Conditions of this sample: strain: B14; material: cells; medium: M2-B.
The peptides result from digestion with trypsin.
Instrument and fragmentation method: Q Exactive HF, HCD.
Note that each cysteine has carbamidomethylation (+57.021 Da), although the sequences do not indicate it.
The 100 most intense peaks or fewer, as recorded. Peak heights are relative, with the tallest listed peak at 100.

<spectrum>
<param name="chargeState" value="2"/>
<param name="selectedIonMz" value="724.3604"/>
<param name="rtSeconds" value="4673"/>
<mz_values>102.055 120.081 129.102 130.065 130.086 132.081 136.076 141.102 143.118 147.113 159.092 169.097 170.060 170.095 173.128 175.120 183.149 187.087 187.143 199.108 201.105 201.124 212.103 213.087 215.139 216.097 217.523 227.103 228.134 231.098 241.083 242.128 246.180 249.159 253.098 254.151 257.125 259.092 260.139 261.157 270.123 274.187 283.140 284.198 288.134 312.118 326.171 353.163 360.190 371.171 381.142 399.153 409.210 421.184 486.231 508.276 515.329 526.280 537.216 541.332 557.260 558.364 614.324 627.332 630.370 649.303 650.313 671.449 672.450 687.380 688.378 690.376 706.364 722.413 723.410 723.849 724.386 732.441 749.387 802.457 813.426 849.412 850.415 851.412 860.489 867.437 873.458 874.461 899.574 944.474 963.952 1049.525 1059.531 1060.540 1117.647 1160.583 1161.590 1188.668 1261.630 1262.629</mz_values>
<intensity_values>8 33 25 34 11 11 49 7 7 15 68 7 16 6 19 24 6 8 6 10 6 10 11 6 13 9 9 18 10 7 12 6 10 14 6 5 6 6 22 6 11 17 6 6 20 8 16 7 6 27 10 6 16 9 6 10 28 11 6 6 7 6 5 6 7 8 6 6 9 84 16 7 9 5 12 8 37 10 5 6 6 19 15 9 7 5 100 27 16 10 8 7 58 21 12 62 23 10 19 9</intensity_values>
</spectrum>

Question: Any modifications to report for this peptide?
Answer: Negative.

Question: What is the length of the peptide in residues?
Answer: Peptide length = 11 residues.

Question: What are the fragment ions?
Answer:
175.120 y1 +R
274.187 y2 +V
515.329 y4 +QL
687.380 y6 +GD
873.458 y7 +W
1059.531 y8 +W
1160.583 y9 +T
1261.630 y10 +T
288.134 b2 +WT
270.123 b2-H2O
371.171 b3-H2O
260.139 a2
159.092 imm. W
688.378 y6 isotope
874.461 y7 isotope
1060.540 y8 isotope
1161.590 y9 isotope
1262.629 y10 isotope

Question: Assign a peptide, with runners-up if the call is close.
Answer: WTTWWGDQLVR
Match confidence: very strong

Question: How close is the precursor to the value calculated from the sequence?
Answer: Referenced to the computed m/z of 724.3595, the error is +1.3 ppm.

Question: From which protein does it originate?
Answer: Dipeptidyl peptidase IV (PBR_2849, D8DT96), residues 38 to 48.

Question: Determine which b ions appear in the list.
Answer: b2.